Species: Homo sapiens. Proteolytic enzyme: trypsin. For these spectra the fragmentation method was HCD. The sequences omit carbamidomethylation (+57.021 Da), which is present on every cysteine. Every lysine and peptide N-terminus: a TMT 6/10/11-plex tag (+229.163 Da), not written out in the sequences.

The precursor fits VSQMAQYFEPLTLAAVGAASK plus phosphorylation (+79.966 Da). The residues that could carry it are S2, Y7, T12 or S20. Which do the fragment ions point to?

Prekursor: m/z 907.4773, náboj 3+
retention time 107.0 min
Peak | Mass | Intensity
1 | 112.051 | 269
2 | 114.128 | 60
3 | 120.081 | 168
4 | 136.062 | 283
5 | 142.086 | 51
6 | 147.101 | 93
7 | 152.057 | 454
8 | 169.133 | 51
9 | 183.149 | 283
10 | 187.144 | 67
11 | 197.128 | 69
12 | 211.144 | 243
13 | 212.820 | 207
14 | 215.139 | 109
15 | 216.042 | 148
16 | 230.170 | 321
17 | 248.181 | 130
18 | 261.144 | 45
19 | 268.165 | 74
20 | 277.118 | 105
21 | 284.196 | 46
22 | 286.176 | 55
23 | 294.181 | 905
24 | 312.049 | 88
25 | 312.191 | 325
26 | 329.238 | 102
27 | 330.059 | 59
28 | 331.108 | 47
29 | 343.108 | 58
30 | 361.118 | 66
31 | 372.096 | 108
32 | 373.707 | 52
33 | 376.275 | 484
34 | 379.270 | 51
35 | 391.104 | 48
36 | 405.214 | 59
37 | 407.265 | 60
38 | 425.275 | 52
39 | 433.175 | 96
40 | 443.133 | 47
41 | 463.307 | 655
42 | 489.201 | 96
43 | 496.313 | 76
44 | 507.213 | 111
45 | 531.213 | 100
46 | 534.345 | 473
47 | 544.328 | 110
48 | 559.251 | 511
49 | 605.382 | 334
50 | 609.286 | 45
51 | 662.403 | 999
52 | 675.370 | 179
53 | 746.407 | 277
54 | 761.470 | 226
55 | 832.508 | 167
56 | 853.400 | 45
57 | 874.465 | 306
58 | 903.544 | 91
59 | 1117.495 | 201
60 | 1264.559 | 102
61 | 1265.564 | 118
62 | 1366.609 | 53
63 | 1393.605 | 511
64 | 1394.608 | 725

Looking at b4 at 675.370, b5 at 746.407 and b6 at 874.465, the match is with Y7, not with S2. Putting the modification on Y7 matches b7 at 1117.495, b8 at 1264.559 and b9 at 1393.605; putting it on T12 does not. The ions y2 at 463.307, y5 at 662.403 and b9 at 1393.605 fit Y7 and not S20. Modified at Y7: VSQMAQY(+79.97)FEPLTLAAVGAASK.

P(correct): 99%
What each peak is:
120.08  immonium F
183.15  int(PL-CO)
187.14  int(LT-CO)
197.13  int(LT-H2O)
211.14  int(PL)
215.14  int(LT)
216.04  immonium Y(ph)
230.17  tag ion
268.17  int(TLA-H2O)
277.12  int(FE)
286.18  int(TLA)
294.18  int(PLT-H2O)
312.19  int(PLT)
329.24  b1
372.10  int(QY(+79.97))
376.28  y1
391.10  int(Y(+79.97)F)
425.28  int(PLTL)
443.13  int(AQY(+79.97))
463.31  y2
496.31  int(PLTLA)
534.35  y3
544.33  b3
605.38  y4
662.40  y5
675.37  b4
746.41  b5
761.47  y6
832.51  y7
874.47  b6
903.54  y8
1117.50  b7
1264.56  b8
1265.56  b8 13C
1393.61  b9
1394.61  b9 13C